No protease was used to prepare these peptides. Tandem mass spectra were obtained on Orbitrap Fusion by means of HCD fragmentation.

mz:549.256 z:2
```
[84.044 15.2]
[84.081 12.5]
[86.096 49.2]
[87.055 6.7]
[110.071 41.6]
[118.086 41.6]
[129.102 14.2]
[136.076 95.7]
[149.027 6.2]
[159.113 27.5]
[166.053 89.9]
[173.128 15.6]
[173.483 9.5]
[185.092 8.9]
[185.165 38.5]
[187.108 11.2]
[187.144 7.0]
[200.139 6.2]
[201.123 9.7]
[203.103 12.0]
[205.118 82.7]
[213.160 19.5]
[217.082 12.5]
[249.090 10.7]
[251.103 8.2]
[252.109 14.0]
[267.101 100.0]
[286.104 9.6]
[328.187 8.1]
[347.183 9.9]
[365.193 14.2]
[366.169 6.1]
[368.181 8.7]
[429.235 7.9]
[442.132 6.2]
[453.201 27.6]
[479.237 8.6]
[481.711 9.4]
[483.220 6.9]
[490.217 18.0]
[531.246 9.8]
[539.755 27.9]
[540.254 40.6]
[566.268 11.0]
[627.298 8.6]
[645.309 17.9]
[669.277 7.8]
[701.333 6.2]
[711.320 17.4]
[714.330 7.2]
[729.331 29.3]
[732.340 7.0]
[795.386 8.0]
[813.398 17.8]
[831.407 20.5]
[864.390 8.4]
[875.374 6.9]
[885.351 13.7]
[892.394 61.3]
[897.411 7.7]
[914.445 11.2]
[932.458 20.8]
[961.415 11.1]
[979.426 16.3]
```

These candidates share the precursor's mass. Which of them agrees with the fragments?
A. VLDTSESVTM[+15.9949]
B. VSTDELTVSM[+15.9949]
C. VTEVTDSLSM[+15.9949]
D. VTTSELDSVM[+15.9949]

VLDTSESVTM[+15.9949], candidate A.

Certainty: firm
What each peak is:
m/z 84.04: E-H2O immonium
m/z 86.10: L/I immonium
m/z 159.11: SV-CO internal
m/z 166.05: y(1)
m/z 173.13: VT-CO internal
m/z 185.17: a(2)
m/z 187.11: SV internal
m/z 201.12: VT internal
m/z 203.10: y(2)-CH4SO
m/z 213.16: b(2)
m/z 217.08: DT internal
m/z 249.09: y(2)-H2O
m/z 267.10: y(2)
m/z 328.19: b(3)
m/z 366.17: y(3)
m/z 429.24: b(4)
m/z 453.20: y(4)
m/z 540.25: parent-H2O++
m/z 627.30: b(6)-H2O
m/z 645.31: b(6)
m/z 669.28: y(6)
m/z 714.33: b(7)-H2O
m/z 732.34: b(7)
m/z 813.40: b(8)-H2O
m/z 831.41: b(8)
m/z 885.35: y(8)
m/z 914.45: b(9)-H2O
m/z 932.46: b(9)
Probably co-isolated: NLHNSYYSV, charge 2, m/z 548.76; its peaks: y(1) 118.09, y(2) 205.12, b(3) 365.19, y(3) 368.18, b(4) 479.24, y(4) 531.25, b(5) 566.27, b(6) 729.33, b(7) 892.39, b(8) 979.43